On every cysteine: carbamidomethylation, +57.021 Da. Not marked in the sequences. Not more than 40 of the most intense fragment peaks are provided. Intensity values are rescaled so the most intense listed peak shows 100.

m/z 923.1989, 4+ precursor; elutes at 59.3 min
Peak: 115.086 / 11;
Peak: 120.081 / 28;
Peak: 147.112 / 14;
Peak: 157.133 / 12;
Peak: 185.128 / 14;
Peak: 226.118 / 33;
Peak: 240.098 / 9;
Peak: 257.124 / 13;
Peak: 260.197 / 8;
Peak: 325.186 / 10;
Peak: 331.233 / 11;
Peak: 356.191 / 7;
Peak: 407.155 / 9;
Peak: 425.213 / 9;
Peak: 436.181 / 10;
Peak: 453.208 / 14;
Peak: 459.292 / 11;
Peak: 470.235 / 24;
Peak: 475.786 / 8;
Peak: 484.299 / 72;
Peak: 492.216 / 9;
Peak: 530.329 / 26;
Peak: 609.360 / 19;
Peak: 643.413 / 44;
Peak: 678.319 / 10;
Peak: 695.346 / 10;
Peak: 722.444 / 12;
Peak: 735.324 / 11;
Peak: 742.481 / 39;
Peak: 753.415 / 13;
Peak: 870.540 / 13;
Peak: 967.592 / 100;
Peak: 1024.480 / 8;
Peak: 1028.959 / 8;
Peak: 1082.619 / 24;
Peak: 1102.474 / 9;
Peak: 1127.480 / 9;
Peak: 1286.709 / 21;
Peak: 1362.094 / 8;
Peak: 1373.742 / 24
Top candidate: unassigned

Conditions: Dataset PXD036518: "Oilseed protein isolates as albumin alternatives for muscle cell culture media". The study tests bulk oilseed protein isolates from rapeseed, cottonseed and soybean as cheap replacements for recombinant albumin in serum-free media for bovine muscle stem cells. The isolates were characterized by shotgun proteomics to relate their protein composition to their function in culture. Sample details: organism: Brassica napus; material: rapeseed protein isolate; extract: alkaline extraction, acid precipitation, soluble at pH 7.2, ultrafiltration 3 kDa. The digestion used trypsin. Acquired on Orbitrap Exploris 480 with HCD.